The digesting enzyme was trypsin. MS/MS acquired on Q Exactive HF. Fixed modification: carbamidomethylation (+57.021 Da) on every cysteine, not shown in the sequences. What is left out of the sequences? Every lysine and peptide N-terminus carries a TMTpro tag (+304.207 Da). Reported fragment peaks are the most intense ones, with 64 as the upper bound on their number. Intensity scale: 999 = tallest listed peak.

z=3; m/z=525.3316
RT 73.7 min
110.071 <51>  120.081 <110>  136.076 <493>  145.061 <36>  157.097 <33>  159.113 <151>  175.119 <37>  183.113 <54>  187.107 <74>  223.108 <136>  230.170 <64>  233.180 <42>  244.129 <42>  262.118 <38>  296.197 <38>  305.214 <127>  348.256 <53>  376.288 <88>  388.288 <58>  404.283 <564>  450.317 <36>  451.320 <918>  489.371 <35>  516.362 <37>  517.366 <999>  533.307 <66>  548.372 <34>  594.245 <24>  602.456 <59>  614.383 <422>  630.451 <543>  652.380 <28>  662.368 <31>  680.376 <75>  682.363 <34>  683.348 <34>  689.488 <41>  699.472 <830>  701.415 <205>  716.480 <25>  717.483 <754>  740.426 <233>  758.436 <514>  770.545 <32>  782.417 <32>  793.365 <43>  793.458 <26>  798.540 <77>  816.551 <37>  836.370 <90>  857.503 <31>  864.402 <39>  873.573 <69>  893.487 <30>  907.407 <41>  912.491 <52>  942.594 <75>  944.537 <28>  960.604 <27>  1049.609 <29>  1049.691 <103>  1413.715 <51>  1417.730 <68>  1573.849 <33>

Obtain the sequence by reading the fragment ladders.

With m/z 525.3316 and charge 3+, the precursor has a neutral mass of 1572.973 Da.

y series | from C-terminus | start H2O + H+ (19.018):
y1 451.320: +432.302 = K(+304.21)
y2 614.383: +163.063 = Y
y3 701.415: +87.032 = S
y4 758.436: +57.021 = G
y5 857.503: +99.067 = V
y6 944.537: +87.034 = S
Step from the last y ion to MH+: 629.44 = a gap (residues unknown)

b-ion ladder, read starting at the N-terminus, from a single proton (1.007):
b1 404.283: +403.276 = V with the terminal +304.21
b2 517.366: +113.083 = L/I
b3 630.451: +113.085 = L/I
b4 717.483: +87.032 = S
b5 816.551: +99.068 = V
b6 873.573: +57.022 = G
b7 960.604: +87.031 = S
The last b ion falls 595.37 short of MH+ minus water, which corresponds to tentatively K(+304.21) + Y, order unknown

The match is VLISVGSYK (calculated mass 1572.974 Da). The mass differences alone cannot distinguish L from I.

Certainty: 99%
Fragment assignments:
* 517.366 = b2
* 451.320 = y1
* 699.472 = b4-H2O
* 717.483 = b4
* 404.283 = b1
* 630.451 = b3
* 758.436 = y4
* 136.076 = immonium Y
* 614.383 = y2
* 740.426 = y4-H2O
* 701.415 = y3
* 159.113 = internal SV-CO
* 305.214 = intact tag
* 376.288 = a1
* 798.540 = b5-H2O
* 942.594 = b7-H2O
* 187.107 = internal SV
* 873.573 = b6
* 602.456 = a3
* 244.129 = internal SVG
* 689.488 = a4
* 816.551 = b5
* 145.061 = internal GS
* 489.371 = a2
* 157.097 = internal VG
* 857.503 = y5
* 944.537 = y6
* 960.604 = b7